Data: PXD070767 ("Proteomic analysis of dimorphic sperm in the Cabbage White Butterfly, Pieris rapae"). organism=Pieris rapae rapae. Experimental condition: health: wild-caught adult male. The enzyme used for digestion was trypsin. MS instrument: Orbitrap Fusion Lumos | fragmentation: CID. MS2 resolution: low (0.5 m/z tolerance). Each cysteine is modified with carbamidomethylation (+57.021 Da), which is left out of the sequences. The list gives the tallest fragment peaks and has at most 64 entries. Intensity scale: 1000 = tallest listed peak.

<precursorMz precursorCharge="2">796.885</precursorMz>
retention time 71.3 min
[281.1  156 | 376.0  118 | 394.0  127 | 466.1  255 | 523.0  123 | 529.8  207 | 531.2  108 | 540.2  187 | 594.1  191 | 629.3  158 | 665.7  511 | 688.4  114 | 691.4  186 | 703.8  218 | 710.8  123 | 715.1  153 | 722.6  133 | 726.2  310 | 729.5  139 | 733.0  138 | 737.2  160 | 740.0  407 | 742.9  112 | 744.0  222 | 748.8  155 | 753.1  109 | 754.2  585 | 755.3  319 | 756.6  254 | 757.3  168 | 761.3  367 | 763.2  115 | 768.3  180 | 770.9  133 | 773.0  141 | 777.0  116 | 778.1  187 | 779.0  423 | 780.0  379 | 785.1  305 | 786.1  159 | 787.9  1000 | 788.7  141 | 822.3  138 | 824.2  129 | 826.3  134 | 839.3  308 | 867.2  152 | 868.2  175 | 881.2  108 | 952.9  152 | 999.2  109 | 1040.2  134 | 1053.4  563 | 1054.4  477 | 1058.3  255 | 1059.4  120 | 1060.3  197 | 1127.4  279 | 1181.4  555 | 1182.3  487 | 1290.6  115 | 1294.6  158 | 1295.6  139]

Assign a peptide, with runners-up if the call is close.
NPSIQWICGAYQR (99%)

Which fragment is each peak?
787.9 is parent-H2O++, 754.2 is y6, 1053.4 is y8, 1181.4 is y9, 1182.3 is y9 isotope, 1054.4 is y8 isotope, 740.0 is y12++, 755.3 is y6 isotope, 726.2 is b6, 839.3 is b7, 1127.4 is b10, 466.1 is y3, 594.1 is y5, 540.2 is b5, 691.4 is y11++, 737.2 is y6-NH3, 1294.6 is y10, 281.1 is b3-H2O, 867.2 is y7, 1295.6 is y10 isotope, 822.3 is b7-NH3, 1290.6 is b11, 999.2 is b8